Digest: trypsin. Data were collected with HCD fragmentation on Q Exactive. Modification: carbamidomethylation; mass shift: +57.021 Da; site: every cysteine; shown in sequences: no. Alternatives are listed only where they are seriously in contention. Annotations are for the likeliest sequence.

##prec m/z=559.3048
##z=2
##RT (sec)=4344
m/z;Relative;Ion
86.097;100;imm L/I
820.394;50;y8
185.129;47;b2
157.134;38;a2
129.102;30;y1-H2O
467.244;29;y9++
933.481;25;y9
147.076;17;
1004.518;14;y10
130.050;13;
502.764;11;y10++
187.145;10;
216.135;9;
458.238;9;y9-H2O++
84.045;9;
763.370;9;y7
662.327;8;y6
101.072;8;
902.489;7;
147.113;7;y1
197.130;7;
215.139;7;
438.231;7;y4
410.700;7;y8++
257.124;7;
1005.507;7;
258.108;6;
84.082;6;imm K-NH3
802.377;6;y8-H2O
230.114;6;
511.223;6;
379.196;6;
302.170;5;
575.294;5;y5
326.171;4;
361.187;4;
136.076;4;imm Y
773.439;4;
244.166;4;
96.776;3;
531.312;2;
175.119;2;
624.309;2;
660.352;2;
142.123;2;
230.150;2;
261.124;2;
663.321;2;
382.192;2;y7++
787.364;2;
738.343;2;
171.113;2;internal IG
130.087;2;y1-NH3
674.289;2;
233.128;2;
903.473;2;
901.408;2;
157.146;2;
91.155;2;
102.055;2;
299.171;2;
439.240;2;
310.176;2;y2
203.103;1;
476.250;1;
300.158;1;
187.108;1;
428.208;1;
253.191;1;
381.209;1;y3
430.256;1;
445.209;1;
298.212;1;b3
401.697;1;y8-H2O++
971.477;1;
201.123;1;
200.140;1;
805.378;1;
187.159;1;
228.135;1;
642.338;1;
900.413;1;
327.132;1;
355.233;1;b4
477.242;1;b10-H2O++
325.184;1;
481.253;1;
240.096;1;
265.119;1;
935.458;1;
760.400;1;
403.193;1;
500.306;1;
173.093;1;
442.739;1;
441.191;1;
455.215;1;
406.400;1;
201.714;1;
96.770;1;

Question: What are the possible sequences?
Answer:
#1 IAIGTSHGAYK, 0.99